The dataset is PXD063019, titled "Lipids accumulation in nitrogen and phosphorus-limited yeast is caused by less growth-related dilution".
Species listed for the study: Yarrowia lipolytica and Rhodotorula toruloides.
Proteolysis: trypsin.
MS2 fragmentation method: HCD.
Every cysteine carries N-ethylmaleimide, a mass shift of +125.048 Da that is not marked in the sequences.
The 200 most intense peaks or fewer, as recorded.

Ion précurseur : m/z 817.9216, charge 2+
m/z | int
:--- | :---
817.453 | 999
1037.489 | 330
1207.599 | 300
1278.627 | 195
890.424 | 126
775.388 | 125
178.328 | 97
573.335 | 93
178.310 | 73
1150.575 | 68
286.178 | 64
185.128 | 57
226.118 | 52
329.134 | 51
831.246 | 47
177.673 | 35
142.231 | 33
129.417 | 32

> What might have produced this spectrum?
IATAAGLFDSDGIEVR - 0.99

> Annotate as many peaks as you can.
b2+	185.128
b3+	286.178
y5+	573.335
y7+	775.388
y8+	890.424
y9+	1037.489
y10+	1150.575
y11+	1207.599
y12+	1278.627

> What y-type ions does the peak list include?
y5, y7, y8, y9, y10, y11 and y12.

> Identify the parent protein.
von Willebrand factor, type A domain containing protein (AAT19DRAFT_10653, A0A2S9ZZF7, Rhodotorula toruloides), residues 134 to 149; number of other genes with the same peptide: 3.

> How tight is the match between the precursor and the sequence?
Error -1.5 ppm vs. calculated m/z 817.9229.

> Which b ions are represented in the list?
b2 and b3.